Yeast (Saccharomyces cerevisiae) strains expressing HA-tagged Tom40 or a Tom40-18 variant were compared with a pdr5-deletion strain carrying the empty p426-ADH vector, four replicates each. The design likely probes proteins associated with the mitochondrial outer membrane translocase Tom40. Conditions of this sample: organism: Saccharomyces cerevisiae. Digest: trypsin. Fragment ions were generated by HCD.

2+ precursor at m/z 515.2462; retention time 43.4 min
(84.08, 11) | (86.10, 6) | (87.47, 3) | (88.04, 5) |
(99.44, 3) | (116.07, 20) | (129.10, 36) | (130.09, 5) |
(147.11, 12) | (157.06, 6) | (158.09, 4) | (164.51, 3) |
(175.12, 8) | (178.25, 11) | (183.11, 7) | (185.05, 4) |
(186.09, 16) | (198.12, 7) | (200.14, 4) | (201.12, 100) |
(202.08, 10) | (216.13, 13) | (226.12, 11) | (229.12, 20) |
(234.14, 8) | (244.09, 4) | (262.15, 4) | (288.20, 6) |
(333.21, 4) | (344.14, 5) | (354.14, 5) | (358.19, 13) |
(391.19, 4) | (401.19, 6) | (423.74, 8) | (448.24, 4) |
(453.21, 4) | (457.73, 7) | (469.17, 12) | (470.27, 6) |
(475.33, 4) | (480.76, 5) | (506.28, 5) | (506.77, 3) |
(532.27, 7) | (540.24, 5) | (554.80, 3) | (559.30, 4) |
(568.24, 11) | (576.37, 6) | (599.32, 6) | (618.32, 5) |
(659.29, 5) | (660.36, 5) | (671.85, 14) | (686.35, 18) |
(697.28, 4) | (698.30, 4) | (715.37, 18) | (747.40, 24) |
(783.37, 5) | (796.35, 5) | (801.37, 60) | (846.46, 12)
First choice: DLDSEHVSK
Assignment confidence: 0.99
Calculated mass: 1028.4775 Da; Matched intensity: 53%; Bond coverage: 8 of 8; Measured neutral mass: 1028.478 Da; Residues whose order the peaks leave open: none
What each peak is:
- 84.08: immonium K-NH3
- 86.10: immonium L/I
- 88.04: a1
- 129.10: y1-H2O
- 130.09: y1-NH3
- 147.11: y1
- 201.12: a2
- 216.13: y2-H2O
- 229.12: b2
- 234.14: y2
- 333.21: y3
- 344.14: b3
- 354.14: internal SEH
- 401.19: y7 2+
- 457.73: y8 2+
- 469.17: internal DSEH
- 470.27: y4
- 599.32: y5
- 686.35: y6
- 697.28: b6
- 796.35: b7
- 801.37: y7